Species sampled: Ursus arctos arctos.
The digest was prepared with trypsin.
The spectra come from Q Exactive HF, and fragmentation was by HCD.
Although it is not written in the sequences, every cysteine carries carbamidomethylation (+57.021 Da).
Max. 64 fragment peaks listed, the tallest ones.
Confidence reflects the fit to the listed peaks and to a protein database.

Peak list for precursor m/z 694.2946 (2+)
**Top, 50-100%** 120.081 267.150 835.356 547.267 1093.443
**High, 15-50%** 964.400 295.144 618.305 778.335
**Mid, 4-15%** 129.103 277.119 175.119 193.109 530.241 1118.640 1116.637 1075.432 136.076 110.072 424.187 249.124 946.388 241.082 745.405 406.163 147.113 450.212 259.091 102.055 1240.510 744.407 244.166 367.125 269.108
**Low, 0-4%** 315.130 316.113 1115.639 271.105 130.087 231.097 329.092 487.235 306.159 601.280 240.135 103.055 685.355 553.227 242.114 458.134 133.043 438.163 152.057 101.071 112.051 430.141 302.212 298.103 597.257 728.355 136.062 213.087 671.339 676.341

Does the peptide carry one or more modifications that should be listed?
Negative.

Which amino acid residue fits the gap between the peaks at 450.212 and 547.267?
Between the peaks lies a gap of 97.055, matching proline (P), for which the residue mass is 97.053.

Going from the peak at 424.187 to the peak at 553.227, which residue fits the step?
The step is 129.040; glutamate (E) has residue mass 129.043 and matches it.

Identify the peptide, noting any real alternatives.
FFEEGCAPGSMR [confident]

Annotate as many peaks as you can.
{"immonium E": 102.055, "immonium F": 120.081, "immonium C(cam)": 133.043, "y1": 175.119, "internal EE-CO": 231.097, "internal EE-H2O": 241.082, "internal PGS": 242.114, "internal FE-CO": 249.124, "internal EE": 259.091, "a2": 267.150, "internal FE": 277.119, "b2": 295.144, "internal EEG-H2O": 298.103, "y2": 306.159, "internal EEG": 316.113, "internal FEE": 406.163, "b3": 424.187, "y4": 450.212, "y5-NH3": 530.241, "y5": 547.267, "b4": 553.227, "y6-NH3": 601.280, "y6": 618.305, "y7": 778.335, "y8": 835.356, "y9-H2O": 946.388, "y9": 964.400, "y10-H2O": 1075.432, "y10": 1093.443, "y11": 1240.510}

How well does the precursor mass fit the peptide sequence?
Using the theoretical m/z of 694.2921, one obtains an error of +3.6 ppm.

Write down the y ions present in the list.
y1, y2, y4, y5, y6, y7, y8, y9, y10 and y11.

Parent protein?
Serotransferrin (TF, A0A452RUE7, Ursus americanus), residues 506 to 517; it is shared, with other genes numbering 2.

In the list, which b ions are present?
b2, b3 and b4.